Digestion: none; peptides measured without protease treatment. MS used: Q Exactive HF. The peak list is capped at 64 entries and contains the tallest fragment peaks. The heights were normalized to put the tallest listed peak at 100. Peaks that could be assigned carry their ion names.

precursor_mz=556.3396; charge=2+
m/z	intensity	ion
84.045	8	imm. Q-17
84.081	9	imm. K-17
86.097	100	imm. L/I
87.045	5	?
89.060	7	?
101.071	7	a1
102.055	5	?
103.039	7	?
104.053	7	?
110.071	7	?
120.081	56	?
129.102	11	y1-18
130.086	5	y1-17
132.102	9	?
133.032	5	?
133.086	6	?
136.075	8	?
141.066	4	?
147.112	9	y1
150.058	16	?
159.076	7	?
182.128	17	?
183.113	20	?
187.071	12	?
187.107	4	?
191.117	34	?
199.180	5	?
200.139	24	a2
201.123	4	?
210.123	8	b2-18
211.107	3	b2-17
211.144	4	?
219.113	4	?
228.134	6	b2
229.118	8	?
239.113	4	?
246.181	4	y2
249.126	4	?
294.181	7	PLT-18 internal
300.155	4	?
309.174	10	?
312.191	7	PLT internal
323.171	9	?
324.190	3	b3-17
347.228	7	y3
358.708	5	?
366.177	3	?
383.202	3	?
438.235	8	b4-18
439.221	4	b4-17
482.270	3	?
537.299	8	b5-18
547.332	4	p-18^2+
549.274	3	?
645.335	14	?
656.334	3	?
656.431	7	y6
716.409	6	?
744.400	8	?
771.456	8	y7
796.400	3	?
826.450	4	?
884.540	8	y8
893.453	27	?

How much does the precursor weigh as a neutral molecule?
Result 1110.665 Da; calc: (m/z − 1.00728) × 2.

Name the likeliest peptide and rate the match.
- QVLDVPLTVK (0.99)